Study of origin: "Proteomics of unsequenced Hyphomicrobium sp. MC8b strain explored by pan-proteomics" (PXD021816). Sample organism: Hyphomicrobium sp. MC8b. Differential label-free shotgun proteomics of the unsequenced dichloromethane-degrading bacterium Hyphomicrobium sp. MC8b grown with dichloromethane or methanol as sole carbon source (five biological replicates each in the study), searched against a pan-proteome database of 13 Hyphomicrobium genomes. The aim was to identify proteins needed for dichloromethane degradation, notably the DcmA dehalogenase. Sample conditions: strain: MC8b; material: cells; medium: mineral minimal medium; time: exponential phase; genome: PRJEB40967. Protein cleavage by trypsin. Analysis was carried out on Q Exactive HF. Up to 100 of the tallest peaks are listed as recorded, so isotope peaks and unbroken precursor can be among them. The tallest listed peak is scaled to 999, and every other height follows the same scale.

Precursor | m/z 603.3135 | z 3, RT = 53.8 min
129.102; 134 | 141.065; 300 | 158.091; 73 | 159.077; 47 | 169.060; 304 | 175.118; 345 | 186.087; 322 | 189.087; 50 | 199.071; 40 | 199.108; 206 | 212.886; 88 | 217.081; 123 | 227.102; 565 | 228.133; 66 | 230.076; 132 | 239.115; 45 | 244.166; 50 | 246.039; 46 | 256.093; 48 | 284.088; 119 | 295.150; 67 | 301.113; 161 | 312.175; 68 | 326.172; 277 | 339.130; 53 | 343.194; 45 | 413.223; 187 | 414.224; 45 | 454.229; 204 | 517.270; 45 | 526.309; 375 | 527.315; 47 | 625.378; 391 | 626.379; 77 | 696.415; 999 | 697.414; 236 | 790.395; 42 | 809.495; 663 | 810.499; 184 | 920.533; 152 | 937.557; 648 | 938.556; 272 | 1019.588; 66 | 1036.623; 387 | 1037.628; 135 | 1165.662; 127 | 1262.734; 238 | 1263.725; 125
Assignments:
175.118 → y1 +R
312.175 → y2 +H
413.223 → y3 +T
526.309 → y4 +L
625.378 → y5 +V
696.415 → y6 +A
809.495 → y7 +I
937.557 → y8 +Q
1036.623 → y9 +V
1165.662 → y10 +E
1262.734 → y11 +P
186.087 → b2 +AN
301.113 → b3 +D
295.150 → y2-NH3
920.533 → y8-NH3
1019.588 → y9-NH3
169.060 → b2-NH3
284.088 → b3-NH3
158.091 → a2
141.065 → internal TG-H2O
159.077 → internal TG
189.087 → internal DT-CO
199.071 → internal DT-H2O
199.108 → internal PE-CO
217.081 → internal DT
227.102 → internal PE
228.133 → internal VQ
230.076 → internal ND
239.115 → internal TH
326.172 → internal PEV
454.229 → internal PEVQ
414.224 → y3 13C
527.315 → y4 13C
626.379 → y5 13C
697.414 → y6 13C
810.499 → y7 13C
938.556 → y8 13C
1037.628 → y9 13C
Best candidate: ANDTGSPEVQIAVLTHR
Estimated confidence: 99%
PTMs: none
Monoisotopic mass: 1806.9224 Da
Cleavages seen: 13 of 16
Residues the ladder does not order: A1-N2, T4-S6